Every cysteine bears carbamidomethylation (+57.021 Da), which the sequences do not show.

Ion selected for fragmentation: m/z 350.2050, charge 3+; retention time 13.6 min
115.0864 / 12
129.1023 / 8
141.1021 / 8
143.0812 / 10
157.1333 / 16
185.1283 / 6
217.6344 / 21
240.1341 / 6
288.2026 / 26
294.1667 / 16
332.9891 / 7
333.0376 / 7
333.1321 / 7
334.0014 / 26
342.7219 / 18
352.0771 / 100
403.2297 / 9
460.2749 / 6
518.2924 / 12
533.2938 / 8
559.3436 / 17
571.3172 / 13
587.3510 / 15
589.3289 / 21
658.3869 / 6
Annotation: 288.2026 is y2 +LR, 403.2297 is y3 +D, 587.3510 is y5 +AI, 658.3869 is y6 +A, 294.1667 is b2 +RH, 533.2938 is b5 +PAA
Sequence: RHPAAIDLR
How sure: almost certain, 99%
Competing matches: none in contention
Chemical formula: C45H77N17O12
Calculated monoisotopic mass: 1047.5938 Da
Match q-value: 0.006
Order not shown by the fragments: R1-H2, L8-R9

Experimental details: The peptides come from proteins digested with trypsin. Which instrument? Orbitrap Astral.